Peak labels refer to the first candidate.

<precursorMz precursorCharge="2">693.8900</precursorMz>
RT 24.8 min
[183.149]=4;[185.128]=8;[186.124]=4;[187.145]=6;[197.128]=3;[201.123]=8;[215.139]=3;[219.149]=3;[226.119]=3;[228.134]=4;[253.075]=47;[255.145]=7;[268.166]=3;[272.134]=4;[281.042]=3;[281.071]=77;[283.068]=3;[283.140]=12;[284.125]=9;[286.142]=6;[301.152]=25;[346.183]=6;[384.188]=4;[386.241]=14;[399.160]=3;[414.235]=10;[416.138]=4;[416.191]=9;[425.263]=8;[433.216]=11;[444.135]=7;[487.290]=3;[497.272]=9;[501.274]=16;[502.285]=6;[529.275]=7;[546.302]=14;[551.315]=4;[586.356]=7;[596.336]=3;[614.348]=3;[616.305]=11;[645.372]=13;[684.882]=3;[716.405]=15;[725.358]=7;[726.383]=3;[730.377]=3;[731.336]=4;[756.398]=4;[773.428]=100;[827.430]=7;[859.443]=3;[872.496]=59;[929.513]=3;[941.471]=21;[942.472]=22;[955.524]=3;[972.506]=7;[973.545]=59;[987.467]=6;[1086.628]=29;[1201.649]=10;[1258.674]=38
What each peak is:
346.183: y3
433.216: y4
546.302: y5
645.372: y6
716.405: y7
773.428: y8
872.496: y9
973.545: y10
1086.628: y11
1201.649: y12
1258.674: y13
186.124: b2
301.152: b3
414.235: b4
614.348: b6
272.134: y2-NH3
416.191: y4-NH3
529.275: y5-NH3
756.398: y8-NH3
283.140: b3-H2O
284.125: b3-NH3
497.272: b5-H2O
596.336: b6-H2O
386.241: a4
586.356: a6
684.882: p-H2O^2
187.145: internal LT-CO
197.128: internal LT-H2O
201.123: internal TV
215.139: internal LT
228.134: internal VGA
286.142: internal GDL
Call: KGDLTVGAVLSGNR (0.99)
Calculated monoisotopic mass: 1385.7627 Da | Mass error: +2.0 ppm | Matched intensity: 62% | Cleavages seen: 11 of 13 | Order taken from the database: G12-R14

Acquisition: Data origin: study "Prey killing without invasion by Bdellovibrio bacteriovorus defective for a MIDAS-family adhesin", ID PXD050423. Experimental condition: organism: Escherichia coli prey with Bdellovibrio bacteriovorus predator; strain: B. bacteriovorus HD100 Δbd0875 on E. coli S17-1; material: empty bdelloplasts enriched by Percoll gradient; genotype: predator deletion of bd0875 (MIDAS adhesin). Protease used: trypsin. Acquisition details: instrument Q Exactive, fragmentation HCD.